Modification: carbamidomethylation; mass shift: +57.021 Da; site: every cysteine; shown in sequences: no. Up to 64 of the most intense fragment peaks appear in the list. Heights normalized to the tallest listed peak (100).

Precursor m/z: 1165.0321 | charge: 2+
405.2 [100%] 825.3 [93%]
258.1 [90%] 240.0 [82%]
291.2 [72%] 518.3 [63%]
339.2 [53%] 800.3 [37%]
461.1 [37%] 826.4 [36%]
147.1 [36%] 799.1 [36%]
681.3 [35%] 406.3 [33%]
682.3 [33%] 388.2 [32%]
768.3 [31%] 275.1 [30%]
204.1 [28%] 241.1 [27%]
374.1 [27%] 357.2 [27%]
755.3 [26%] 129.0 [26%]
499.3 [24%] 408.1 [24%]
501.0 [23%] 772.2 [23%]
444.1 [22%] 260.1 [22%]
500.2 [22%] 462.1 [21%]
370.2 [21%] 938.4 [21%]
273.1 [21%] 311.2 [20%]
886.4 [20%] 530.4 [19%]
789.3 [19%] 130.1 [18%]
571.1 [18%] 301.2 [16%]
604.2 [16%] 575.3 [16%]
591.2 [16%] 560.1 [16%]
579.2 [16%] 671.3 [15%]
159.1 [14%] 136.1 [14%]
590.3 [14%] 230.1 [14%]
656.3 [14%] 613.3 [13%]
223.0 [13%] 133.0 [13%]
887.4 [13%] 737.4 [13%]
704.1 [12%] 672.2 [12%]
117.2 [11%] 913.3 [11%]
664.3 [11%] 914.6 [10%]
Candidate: EQVCNWLM[+15.9949]EQGLGSYLNSGK (very strong, 99%)
PTMs: oxidation on M8
Explained intensity: 56%
Bond coverage: 11 of 19
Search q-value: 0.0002
Residues the ladder does not order: E1-Q2, C4-G11
Peaks accounted for:
mz,ion
129.0,y1-H2O
136.1,immonium Y
147.1,y1
159.1,immonium W
204.1,y2
230.1,a2
240.0,b2-H2O
258.1,b2
291.2,y3
339.2,b3-H2O
357.2,b3
405.2,y4
406.3,y4 isotope
499.3,b4-H2O
518.3,y5
613.3,b5-H2O
664.3,y6-NH3
681.3,y6
768.3,y7
789.3,a6
800.3,b6-NH3
825.3,y8
826.4,y8 isotope
913.3,b7-NH3
938.4,y9

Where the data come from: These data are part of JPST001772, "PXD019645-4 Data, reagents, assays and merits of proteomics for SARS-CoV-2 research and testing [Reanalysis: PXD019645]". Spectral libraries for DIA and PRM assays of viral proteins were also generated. The sample was digested using trypsin. The instrument used was Orbitrap Fusion Lumos. Low-resolution MS/MS; allow 0.5 m/z on fragment masses.